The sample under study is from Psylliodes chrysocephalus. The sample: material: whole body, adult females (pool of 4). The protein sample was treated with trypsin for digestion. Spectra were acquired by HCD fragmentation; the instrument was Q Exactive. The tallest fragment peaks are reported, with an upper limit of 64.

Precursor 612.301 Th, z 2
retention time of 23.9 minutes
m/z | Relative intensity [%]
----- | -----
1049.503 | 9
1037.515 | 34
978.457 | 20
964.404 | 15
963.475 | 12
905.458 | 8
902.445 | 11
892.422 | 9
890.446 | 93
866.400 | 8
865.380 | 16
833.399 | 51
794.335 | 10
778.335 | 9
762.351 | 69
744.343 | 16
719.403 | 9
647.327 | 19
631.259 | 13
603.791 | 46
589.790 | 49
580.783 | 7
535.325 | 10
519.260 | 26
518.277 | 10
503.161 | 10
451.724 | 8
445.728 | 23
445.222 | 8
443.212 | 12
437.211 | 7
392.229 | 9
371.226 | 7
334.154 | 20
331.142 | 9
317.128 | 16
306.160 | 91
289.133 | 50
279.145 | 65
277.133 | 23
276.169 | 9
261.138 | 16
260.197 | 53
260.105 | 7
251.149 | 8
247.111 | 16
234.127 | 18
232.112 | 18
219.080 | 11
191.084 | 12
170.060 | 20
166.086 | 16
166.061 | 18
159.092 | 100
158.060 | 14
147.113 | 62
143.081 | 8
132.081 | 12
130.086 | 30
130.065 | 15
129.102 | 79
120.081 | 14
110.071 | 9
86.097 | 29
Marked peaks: 147.113 = y1 +K, 260.197 = y2 +I, 518.277 = y4 +EE, 647.327 = y5 +E, 762.351 = y6 +D, 890.446 = y7 +K, 445.728 = y7++, 1037.515 = y8 +F, 519.260 = y8++, 334.154 = b2 +WF, 964.404 = b7, 129.102 = y1-H2O, 130.086 = y1-NH3, 371.226 = y3-H2O, 744.343 = y6-H2O, 437.211 = y7-NH3++, 445.222 = b3-NH3, 306.160 = a2, 603.791 = precursor-NH3++, 276.169 = int FK, 503.161 = int DEEE, 86.097 = L/I immonium, 120.081 = F immonium, 159.092 = W immonium
Interpretation: WFKDEEEIK [99%]
Modified residues: none
Chemical formula: C57H82N12O18
Intensity explained: 57%
Bonds covered: 7 of 8
From protein: Obscurin (PSYICH_LOCUS8494, A0A9P0GFX6)
Location: 1470-1478
Precursor neutral mass: 1222.587 Da
Order taken from the database: none